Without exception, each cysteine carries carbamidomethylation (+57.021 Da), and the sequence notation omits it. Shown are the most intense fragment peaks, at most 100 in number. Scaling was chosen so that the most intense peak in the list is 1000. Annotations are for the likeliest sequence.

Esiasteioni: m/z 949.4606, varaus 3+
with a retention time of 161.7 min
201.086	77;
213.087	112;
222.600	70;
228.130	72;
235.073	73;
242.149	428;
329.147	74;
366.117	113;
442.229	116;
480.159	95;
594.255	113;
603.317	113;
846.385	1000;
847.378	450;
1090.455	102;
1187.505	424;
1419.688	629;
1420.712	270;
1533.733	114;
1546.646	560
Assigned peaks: 201.086 int(AE), 213.087 int(PD), 242.149 b3, 442.229 b5, 594.255 y10 2+, 846.385 y7, 1090.455 y9, 1187.505 y10, 1546.646 y13
Best match: GAIAELQGLGYKVPDFPEDPQTDEEK (60%)
Precursor neutral mass: 2845.360 Da
Likely co-fragmented peptide: M[Oxidation]SMNPFCEIAVEEAVR (2+), giving 235.073 b2, 366.117 b3, 480.159 b4, 1419.688 y12, 1533.733 y13

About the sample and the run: Organism of origin: Pseudomonas aeruginosa PAO1. Sample details: material: cells; medium: M9 minimal medium; time: 16 h (mid-log phase). Digest: trypsin. Spectra from Q Exactive.